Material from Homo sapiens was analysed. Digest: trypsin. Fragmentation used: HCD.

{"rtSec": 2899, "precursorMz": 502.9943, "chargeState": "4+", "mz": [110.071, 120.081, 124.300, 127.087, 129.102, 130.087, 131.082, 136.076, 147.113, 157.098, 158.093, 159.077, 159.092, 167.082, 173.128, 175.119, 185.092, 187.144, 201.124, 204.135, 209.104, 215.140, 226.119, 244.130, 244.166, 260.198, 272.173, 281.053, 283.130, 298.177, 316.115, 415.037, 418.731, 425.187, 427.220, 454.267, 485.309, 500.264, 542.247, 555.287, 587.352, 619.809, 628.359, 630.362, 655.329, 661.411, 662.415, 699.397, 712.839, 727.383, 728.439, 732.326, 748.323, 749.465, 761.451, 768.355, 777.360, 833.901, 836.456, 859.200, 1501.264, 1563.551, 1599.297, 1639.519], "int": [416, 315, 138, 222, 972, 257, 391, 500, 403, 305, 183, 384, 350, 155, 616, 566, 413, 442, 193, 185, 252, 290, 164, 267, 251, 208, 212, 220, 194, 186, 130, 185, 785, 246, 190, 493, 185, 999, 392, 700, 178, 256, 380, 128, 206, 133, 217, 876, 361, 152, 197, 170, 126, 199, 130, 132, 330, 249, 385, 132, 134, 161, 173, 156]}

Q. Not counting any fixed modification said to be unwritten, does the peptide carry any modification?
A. Nope.

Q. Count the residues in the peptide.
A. Length: 18 residues.

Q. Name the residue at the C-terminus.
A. That is arginine (R).

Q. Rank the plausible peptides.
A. GTPSIEDAESWHAKPMPR
Match probability: 99%
Other contenders: none in contention

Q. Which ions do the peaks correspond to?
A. 175.119 is y1 +R; 272.173 is y2 +P; 500.264 is y4 +PM; 628.359 is y5 +K; 699.397 is y6 +A; 836.456 is y7 +H; 418.731 is y7(2+); 555.287 is y9(2+) +SW; 619.809 is y10(2+) +E; 655.329 is y11(2+) +A; 712.839 is y12(2+) +D; 777.360 is y13(2+) +E; 833.901 is y14(2+) +I; 159.077 is b2 +GT; 158.093 is y1-NH3; 768.355 is y13-H2O(2+); 131.082 is a2; 157.098 is internal-PS-CO; 167.082 is internal-PS-H2O; 173.128 is internal-SI-CO; 185.092 is internal-PS; 201.124 is internal-SI; 209.104 is internal-HA; 298.177 is internal-PSI; 316.115 is internal-EDA; 427.220 is internal-PSIE; 542.247 is internal-PSIED; 110.071 is immonium H; 159.092 is immonium W

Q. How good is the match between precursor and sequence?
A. m/z calculated: 502.9941. Resulting error: +0.4 ppm.

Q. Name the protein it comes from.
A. Transketolase-like protein 1 (TKTL1, P51854), residues 221 to 238.

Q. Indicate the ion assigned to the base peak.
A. m/z 500.264 is identified as y4, representing the last 4 residues (PMPR), charge 1+.